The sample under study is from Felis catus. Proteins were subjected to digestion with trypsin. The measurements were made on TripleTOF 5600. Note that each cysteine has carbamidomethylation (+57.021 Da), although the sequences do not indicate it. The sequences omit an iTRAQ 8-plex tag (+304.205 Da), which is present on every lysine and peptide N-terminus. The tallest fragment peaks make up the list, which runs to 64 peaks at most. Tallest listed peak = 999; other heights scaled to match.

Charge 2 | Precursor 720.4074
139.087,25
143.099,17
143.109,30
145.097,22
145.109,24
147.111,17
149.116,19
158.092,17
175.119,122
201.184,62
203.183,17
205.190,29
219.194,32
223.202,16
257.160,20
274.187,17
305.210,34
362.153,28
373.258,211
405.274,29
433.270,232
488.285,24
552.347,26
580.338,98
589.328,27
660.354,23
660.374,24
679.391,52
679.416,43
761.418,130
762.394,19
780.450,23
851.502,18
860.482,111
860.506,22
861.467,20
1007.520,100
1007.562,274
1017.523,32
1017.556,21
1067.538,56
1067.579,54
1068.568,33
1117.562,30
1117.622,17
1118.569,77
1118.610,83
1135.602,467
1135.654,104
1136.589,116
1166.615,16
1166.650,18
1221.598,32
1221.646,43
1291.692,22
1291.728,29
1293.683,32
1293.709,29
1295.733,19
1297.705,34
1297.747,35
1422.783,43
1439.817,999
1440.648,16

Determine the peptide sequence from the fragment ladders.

Taking the precursor at m/z 720.4074 with its charge of 2+, we get a neutral mass of 1438.800 Da.

y-ion ladder, read starting at the C-terminus, from H2O plus a proton (19.018):
y1 175.119: +156.101 = R
y2 274.187: +99.068 = V
y3 373.258: +99.071 = V
y4 488.285: +115.027 = D
y5 589.328: +101.043 = T
y6 660.374: +71.046 = A
y7 761.418: +101.044 = T
y8 860.482: +99.064 = V
y9 1007.562: +147.080 = F
Subtract the last y ion from the whole peptide (MH+): 432.25 = Q with the terminal +304.21

Take a proton (1.007) as the start and read the b series from the N-terminus:
b1 433.270: +432.263 = Q with the terminal +304.21
b2 580.338: +147.068 = F
b3 679.416: +99.078 = V
b4 780.450: +101.034 = T
b5 851.502: +71.052 = A
b7 1067.579: +216.077 = possibly D + T, or E + S (order not shown)
b8 1166.650: +99.071 = V
From the last b ion to the whole peptide (MH+, less water): 255.15 = unidentified residues

The matched sequence, QFVTATDVVR, has a theoretical mass of 1438.809 Da.

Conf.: confident
Peak annotations: p 1439.817, y9 1007.562, b1 433.270, y3 373.258, y7 761.418, y1 175.119, y8 860.482, b2 580.338, b7 1067.579, b3 679.416, a1 405.274, y5 589.328, a2 552.347, y6 660.374, y4 488.285, b4 780.450, y2-NH3 257.160, b8 1166.650, b5 851.502, y1-NH3 158.092, y2 274.187